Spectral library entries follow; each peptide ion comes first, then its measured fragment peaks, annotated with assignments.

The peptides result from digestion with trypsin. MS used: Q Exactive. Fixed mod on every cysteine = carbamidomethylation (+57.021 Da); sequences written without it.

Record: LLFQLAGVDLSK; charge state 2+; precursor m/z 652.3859
136.075/12
147.113/8 y_1
157.134/2 int(LA-CO)
162.091/2
165.102/14
171.113/2
173.129/2 int(LS-CO)
175.119/2
183.149/2
185.129/3 int(LA)
185.165/6
197.129/2
199.181/49 a_2
201.124/4 int(LS)
216.134/2 y_2-H2O
227.103/2
227.176/29 b_2
228.135/2 int(AGV)
229.119/2 int(DL)
233.165/6 int(LF-CO)
234.145/9 y_2
242.150/4 int(QL)
256.166/4
257.114/2
259.109/6
260.198/2
261.160/5 int(LF)
270.181/3
272.124/2 int(GVD)
275.124/4
276.134/33 int(FQ)
284.197/2
304.129/1
307.144/3
309.160/3
329.223/2 y_3-H2O
333.188/3
343.162/6 int(AGVD)
347.230/14 y_3
353.182/3
355.234/2
356.190/2
357.178/3
374.244/2 b_3
375.135/3
385.628/2
385.666/5
389.218/17 int(LFQ)
391.272/3
406.212/2
411.224/2
415.172/2
417.214/2
420.003/2
425.313/2
428.253/2
433.182/5
438.237/2
446.272/3
452.249/2
456.246/7
456.762/3 y_9-H2O++
460.255/2 int(FQLA)
462.257/23 y_4
475.152/8
495.182/2
502.303/5 b_4
541.335/2
561.324/6 y_5
568.285/2
569.329/3
599.377/3
614.364/4
618.346/44 y_6
634.333/2
664.341/2
673.402/2
689.383/87 y_7
713.430/3
722.360/4
754.373/2
768.897/2
783.754/2
802.468/100 y_8
804.426/3
837.387/7
861.460/4
905.710/2
912.521/3 y_9-H2O
913.500/45 y_9-NH3
930.529/20 y_9
950.471/6
976.490/7
1044.559/2
1045.886/2
1049.531/4
1077.600/65 y_10
1123.879/3
1190.674/3 y_11
1234.437/3
Conf.: almost certain

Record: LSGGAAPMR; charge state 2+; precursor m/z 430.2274
60.045/2 imm(S)
70.066/7 imm(P)
72.081/12
74.061/3
80.507/2
80.509/2
80.512/2
80.516/2
80.519/2
84.045/3
84.081/61
86.097/100 imm(L/I)
87.056/6
91.058/3
98.985/10
101.108/2
102.055/6
110.072/9
112.087/3 imm(R-NH3)
120.081/5
125.107/3
127.123/3
129.102/36
130.087/6
136.076/5
145.061/1 int(SG)
145.097/1
147.113/8
155.082/4
155.118/11
158.093/4 y_1-NH3
167.055/2
173.092/6
173.129/19 a_2
175.119/24 y_1
183.077/6
183.113/5 b_2-H2O
185.128/3
185.165/1
186.087/3 int(GGA)
200.139/2
201.124/11 b_2
208.953/2
215.139/1
218.150/6
221.103/2
229.101/2 int(PM)
229.130/7
240.134/2 b_3-H2O
243.134/1
246.156/6
258.144/1 b_3
273.119/3 int(SGGA)
276.171/2
288.203/9
297.119/1
300.167/1
302.186/3
315.166/2 b_4
336.131/1
341.145/2
345.225/16
359.028/2
360.029/8
366.142/4
384.151/1
386.185/16 y_3-NH3
403.157/5
403.212/16 y_3
413.221/2
413.250/2
417.245/4
434.203/1
443.204/1
452.213/1
458.308/6
461.289/1
471.199/2
474.249/14 y_4
545.286/5 y_5
545.340/9
602.309/11 y_6
642.353/2
659.328/46 y_7
660.379/5
728.348/3 y_8-H2O
730.410/34
746.362/47 y_8
756.341/3
837.117/1
841.481/3
1091.569/9
Conf.: almost certain

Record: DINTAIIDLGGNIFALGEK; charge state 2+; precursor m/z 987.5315
136.075/12
147.113/12 y_1
151.363/5
151.374/5
172.217/5
198.088/20 int(NT-H2O)
201.123/34 a_2
216.098/29 int(NT)
218.590/4
228.135/7 int(IN)
229.093/5 int(GGN)
229.119/12 b_2
269.128/5
270.182/6
287.135/13 int(NTA)
297.996/5
300.156/9 int(LGE)
302.898/7
311.173/6
327.203/8
333.178/33 y_3
343.162/20 b_3
355.200/7
358.159/5
365.182/8
374.242/5
382.209/5
383.194/7
384.152/8
387.459/6
387.480/9
387.510/30
400.220/9 int(INTA)
402.272/6
426.198/53 b_4-H2O
438.761/6
444.208/12 b_4
446.263/40 y_4
455.296/6
470.219/7
487.255/6 a_5
497.237/69 b_5-H2O
505.629/6
513.305/7
515.248/43 b_5
517.298/45 y_5
568.381/7
570.289/12
610.312/9 b_6-H2O
628.334/33 b_6
664.366/60 y_6
683.379/8
742.443/8
777.457/10 y_7
903.050/8
903.697/11
948.514/21 y_9
951.459/9
1005.538/100 y_10
1118.612/56 y_11
1153.560/10
1233.650/83 y_12
1307.650/19
1346.738/88 y_13
1348.734/16
1382.569/13
1383.879/10
1459.813/44 y_14
1550.031/79
1650.976/12
1869.614/13
Conf.: almost certain